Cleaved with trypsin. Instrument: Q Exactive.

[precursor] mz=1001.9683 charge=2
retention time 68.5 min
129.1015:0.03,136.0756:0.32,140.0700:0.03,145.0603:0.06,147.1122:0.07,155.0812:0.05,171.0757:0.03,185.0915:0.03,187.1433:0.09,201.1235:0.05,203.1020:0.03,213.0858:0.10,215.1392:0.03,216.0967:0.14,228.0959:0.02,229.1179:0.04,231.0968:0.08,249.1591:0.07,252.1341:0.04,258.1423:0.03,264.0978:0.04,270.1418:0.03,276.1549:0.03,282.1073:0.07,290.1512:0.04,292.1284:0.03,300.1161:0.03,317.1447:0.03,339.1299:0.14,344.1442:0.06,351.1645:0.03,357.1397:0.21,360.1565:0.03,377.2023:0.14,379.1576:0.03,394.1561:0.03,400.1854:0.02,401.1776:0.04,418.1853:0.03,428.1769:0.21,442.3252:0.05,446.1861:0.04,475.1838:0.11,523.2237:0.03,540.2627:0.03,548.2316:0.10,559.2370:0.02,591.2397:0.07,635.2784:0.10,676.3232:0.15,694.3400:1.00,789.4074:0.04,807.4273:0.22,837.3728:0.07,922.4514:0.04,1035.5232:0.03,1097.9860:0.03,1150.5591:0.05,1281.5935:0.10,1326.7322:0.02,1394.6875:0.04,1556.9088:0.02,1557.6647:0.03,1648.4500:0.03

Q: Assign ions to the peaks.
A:
| m/z | ion |
|---|---|
| 694.3400 | y6 |
| 136.0756 | imm. Y |
| 807.4273 | y7 |
| 428.1769 | b5-H2O |
| 357.1397 | b4-H2O |
| 676.3232 | y6-H2O |
| 377.2023 | y3 |
| 216.0967 | internal SGA |
| 475.1838 | internal MDID |
| 548.2316 | internal PGYTE |
| 1281.5935 | y11 |
| 213.0858 | b2-H2O |
| 231.0968 | b2 |
| 591.2397 | b6-H2O |
| 147.1122 | y1 |
| 344.1442 | internal DID |
| 145.0603 | internal SG |
| 155.0812 | internal PG |
| 201.1235 | internal DI-CO |
| 1150.5591 | y10 |
| 446.1861 | b5 |
| 229.1179 | internal DI |
| 1394.6875 | y12 |
| 922.4514 | y8 |
| 789.4074 | y7-H2O |
| 379.1576 | internal SGAY |
| 360.1565 | internal IMD |
| 540.2627 | y4 |
| 1035.5232 | y9 |
| 276.1549 | y2 |
| 292.1284 | internal GAY |
| 300.1161 | b3-H2O |
| 258.1423 | y2-H2O |
| 523.2237 | internal YIMD |
| 317.1447 | internal TSGA |
| 129.1015 | y1-H2O |
| 203.1020 | a2 |

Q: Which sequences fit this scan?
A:
- ETSGAYIMDIDLPGYTEK [0.99]

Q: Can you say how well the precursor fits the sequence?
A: The error is -1.0 ppm relative to the theoretical m/z of 1001.9693.

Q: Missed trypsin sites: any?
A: The peptide contains none.